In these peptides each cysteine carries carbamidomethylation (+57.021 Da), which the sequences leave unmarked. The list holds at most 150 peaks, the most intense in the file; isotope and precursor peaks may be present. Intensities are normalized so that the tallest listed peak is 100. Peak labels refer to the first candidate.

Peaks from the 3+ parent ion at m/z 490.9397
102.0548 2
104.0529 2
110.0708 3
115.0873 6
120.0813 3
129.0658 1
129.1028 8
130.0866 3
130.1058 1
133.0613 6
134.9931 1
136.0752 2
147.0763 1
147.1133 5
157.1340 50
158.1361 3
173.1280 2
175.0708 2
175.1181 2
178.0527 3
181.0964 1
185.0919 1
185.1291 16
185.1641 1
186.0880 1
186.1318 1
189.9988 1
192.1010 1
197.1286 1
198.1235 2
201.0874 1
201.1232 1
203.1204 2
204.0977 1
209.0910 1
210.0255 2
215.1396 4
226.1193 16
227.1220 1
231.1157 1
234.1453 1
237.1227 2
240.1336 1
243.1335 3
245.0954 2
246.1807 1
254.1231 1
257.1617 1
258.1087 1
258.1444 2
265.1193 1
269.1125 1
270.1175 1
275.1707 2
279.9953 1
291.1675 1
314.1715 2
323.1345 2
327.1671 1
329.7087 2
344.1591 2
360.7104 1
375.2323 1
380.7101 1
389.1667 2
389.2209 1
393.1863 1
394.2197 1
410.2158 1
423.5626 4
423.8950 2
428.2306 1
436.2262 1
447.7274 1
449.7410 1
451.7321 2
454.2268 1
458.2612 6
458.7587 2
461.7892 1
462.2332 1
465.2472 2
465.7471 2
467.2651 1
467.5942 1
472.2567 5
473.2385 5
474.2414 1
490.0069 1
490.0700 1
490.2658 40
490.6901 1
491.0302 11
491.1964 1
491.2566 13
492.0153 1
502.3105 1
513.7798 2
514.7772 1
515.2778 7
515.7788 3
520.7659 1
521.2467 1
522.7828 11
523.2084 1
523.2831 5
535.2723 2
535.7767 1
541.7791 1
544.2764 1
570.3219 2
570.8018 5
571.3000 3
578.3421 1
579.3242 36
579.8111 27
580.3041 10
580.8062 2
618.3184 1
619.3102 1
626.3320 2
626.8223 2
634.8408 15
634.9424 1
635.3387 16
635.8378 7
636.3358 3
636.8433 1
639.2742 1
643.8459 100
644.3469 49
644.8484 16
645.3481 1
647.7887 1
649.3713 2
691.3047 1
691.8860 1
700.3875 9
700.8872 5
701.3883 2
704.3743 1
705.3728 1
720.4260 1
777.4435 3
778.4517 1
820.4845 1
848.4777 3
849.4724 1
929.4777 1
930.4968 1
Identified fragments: 147.1133 = y1, 502.3105 = y4, 329.7087 = y5^2, 458.2612 = y7^2, 522.7828 = y8^2, 579.3242 = y9^2, 643.8459 = y10^2, 700.3875 = y11^2, 185.1291 = b2, 314.1715 = b3, 129.1028 = y1-H2O, 130.0866 = y1-NH3, 201.1232 = y2-NH3, 513.7798 = y8-H2O^2, 570.3219 = y9-H2O^2, 634.8408 = y10-H2O^2, 635.3387 = y10-NH3^2, 157.1340 = a2, 215.1396 = internal-LE-CO, 243.1335 = internal-LE, 258.1087 = internal-EQ, 102.0548 = imm E, 130.1058 = y1-H2O 13C, 158.1361 = a2 13C, 186.1318 = b2 13C, 458.7587 = y7^2 13C, 523.2831 = y8^2 13C, 635.8378 = y10-NH3^2 13C, 636.3358 = y10-NH3^2 13C2, 636.8433 = y10-NH3^2 13C3, 644.3469 = y10^2 13C, 644.8484 = y10^2 13C2, 645.3481 = y10^2 13C3, 700.8872 = y11^2 13C, 701.3883 = y11^2 13C2
Call: ALELEQERQRAK - 99%
Chemical formula: C61H107N21O21 | Intensity explained: 59% | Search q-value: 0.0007 | From protein: Radixin (Rdx, P26043) | Position in protein: 372-383 | Species: Mus musculus | Precursor neutral mass: 1469.797 Da | Stretches of unproven order: Q6-E7, Q9-A11

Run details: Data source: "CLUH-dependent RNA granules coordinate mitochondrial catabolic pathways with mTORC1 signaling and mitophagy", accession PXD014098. The specimen is from Mus musculus. Sample details: material: primary hepatocytes; genotype: liver-specific Cluh knockout. The peptides result from digestion with trypsin. Fragmentation was carried out by HCD, with Q Exactive as the instrument.